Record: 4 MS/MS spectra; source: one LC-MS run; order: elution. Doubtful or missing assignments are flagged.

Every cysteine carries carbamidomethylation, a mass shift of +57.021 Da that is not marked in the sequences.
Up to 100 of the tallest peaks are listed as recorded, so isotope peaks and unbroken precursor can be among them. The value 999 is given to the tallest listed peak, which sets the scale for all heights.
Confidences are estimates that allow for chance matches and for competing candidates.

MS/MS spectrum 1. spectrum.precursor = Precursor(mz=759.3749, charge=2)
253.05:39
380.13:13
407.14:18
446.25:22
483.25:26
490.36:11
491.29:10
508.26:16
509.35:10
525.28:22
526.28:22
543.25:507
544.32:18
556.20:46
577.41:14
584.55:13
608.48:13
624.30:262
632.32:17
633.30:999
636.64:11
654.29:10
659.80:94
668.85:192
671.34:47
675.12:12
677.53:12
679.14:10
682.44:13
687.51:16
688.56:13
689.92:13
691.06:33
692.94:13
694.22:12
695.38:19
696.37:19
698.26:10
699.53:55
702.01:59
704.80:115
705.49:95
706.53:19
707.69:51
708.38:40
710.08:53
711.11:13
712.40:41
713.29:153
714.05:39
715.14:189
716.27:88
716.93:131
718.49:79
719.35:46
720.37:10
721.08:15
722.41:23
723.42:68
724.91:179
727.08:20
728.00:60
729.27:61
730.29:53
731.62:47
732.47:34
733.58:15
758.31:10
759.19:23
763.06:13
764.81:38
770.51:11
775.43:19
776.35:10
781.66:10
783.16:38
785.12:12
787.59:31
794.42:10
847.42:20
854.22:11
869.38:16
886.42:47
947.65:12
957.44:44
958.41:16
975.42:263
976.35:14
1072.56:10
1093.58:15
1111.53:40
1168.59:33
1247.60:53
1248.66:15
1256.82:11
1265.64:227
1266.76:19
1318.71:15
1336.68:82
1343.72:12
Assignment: no peptide assigned
Neutral mass: 1516.735 Da

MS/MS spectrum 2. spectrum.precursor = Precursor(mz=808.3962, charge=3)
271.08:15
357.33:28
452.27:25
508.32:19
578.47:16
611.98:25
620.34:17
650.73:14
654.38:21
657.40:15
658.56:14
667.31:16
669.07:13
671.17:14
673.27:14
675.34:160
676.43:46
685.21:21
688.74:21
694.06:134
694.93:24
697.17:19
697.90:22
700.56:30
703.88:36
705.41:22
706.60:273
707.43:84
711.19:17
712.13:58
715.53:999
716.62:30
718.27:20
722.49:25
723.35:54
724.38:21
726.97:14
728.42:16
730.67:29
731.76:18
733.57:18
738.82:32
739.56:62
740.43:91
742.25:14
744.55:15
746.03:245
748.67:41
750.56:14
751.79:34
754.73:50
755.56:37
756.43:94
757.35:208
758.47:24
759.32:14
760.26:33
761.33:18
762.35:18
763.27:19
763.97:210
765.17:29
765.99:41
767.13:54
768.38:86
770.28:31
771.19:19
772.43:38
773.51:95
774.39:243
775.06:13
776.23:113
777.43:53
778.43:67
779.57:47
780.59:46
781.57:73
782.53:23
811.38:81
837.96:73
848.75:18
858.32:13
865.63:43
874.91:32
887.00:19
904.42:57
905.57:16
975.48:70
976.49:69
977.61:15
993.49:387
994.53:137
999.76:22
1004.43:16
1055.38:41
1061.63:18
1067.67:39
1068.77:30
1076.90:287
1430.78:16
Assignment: QAAPGPQQSQPPSSRQ[Deamidated]TPSGTASR isolated at M+1 [leaning, 75%]
Neutral mass: 2422.167 Da (M+1 peak)
Annotated peaks:
675.34 y7+
676.43 y7+ iso1
706.60 y14-H2O++
715.53 y14++
776.23 y8+
777.43 y8+ iso1
778.43 b8+
975.48 b10-H2O+
993.49 b10+
994.53 b10+ iso1
999.76 y19++
1076.90 y21++

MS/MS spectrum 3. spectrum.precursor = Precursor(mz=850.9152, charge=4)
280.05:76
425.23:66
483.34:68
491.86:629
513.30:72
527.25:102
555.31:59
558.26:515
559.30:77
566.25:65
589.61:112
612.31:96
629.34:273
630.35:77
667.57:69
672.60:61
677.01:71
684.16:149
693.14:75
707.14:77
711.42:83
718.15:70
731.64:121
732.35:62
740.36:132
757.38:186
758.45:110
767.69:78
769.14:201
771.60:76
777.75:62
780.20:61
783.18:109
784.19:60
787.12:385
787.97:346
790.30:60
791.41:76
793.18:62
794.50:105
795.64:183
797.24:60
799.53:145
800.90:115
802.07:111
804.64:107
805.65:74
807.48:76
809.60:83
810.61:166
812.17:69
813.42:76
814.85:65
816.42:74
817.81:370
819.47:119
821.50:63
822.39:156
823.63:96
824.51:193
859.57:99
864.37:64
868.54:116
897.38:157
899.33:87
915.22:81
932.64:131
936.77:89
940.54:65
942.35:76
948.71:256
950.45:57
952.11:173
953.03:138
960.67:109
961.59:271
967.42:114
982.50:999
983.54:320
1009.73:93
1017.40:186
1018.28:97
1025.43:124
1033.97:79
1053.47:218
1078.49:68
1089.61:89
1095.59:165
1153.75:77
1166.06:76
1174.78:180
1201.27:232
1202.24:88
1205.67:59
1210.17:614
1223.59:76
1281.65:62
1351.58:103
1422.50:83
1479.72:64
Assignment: QPQTQQQQQQQQQQQGLGQQ[Deamidated]APQQAPSQAR [tentative, 50%] / QPQTQQQQQQQQQQQGLGQ[Deamidated]QAPQQAPSQAR [tentative, 45%]
The site of the modification is ambiguous.
Neutral mass: 3399.632 Da
Annotated peaks under the best match:
491.86 y9++
527.25 y10++
555.31 a5+
558.26 y5+
559.30 y5+ iso1
566.25 b5-NH3+
612.31 y6-NH3+ or b10++
629.34 y6+
630.35 y6+ iso1
711.42 b6+
740.36 y7-NH3+ or b12++
757.38 y7+
758.45 y7+ iso1
822.39 b7-NH3+
824.51 y16-H2O++
897.38 y17++
932.64 b15++
950.45 b8-NH3+
952.11 b16-H2O++
961.59 y18++
967.42 b8+
982.50 y9+
983.54 y9+ iso1
1017.40 b17++
1025.43 y19++
1053.47 y10+
1078.49 b9-NH3+
1089.61 y20++
1095.59 b9+
1153.75 y21++
1174.78 b20++
1201.27 b21-H2O++
1210.17 b21++
1223.59 b10+
1281.65 y23++
1351.58 b11+
1422.50 b25++
1479.72 b12+

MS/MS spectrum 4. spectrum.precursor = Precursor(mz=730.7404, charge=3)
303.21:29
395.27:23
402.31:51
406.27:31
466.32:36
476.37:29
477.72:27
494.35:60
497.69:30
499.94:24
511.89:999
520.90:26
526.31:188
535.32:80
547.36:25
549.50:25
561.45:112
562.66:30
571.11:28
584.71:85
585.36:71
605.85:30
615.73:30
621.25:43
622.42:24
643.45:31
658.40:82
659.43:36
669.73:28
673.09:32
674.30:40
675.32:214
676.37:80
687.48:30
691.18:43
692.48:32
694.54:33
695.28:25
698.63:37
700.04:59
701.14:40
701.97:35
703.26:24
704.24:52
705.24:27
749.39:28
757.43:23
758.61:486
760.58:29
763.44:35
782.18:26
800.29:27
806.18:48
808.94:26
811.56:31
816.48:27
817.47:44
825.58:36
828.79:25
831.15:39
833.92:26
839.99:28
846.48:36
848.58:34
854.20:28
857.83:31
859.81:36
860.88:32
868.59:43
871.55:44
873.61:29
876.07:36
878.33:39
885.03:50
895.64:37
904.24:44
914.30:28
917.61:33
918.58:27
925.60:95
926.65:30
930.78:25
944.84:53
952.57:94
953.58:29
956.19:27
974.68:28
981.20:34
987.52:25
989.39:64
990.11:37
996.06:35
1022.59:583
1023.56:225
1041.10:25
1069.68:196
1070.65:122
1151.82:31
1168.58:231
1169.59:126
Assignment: VGINYQPPTVVPGGD[Dehydrated]LAKVQR [fairly confident, 85%]
Mass error: +1.7 ppm
Neutral mass: 2189.199 Da
Order not fixed by the main ion series: V1-Y5, P7-V10, D15-K18, Q20-R21
Annotated peaks:
303.21 y2+
402.31 y3+
511.89 y10++
526.31 b10-H2O++
535.32 b10++
547.36 b5+
561.45 y11++
584.71 b11++
658.40 b6-NH3+
659.43 b6-NH3+ iso1
675.32 b6+
676.37 b6+ iso1
758.61 y15++
811.56 y7+
868.59 y8+
925.60 y9+
926.65 y9+ iso1
1022.59 y10+
1023.56 y10+ iso1
1069.68 b10+
1070.65 b10+ iso1
1168.58 b11+
1169.59 b11+ iso1

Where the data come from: The study's record names Mus musculus and Rattus norvegicus. Sample details: material: brain membrane fraction; treatment: affinity purification with anti-NXPH1; method: Orbitrap Elite, CID top10. For digestion, trypsin was used. Peptide fragmentation: CID. Fragment masses are of low resolution, good to about 0.5 m/z.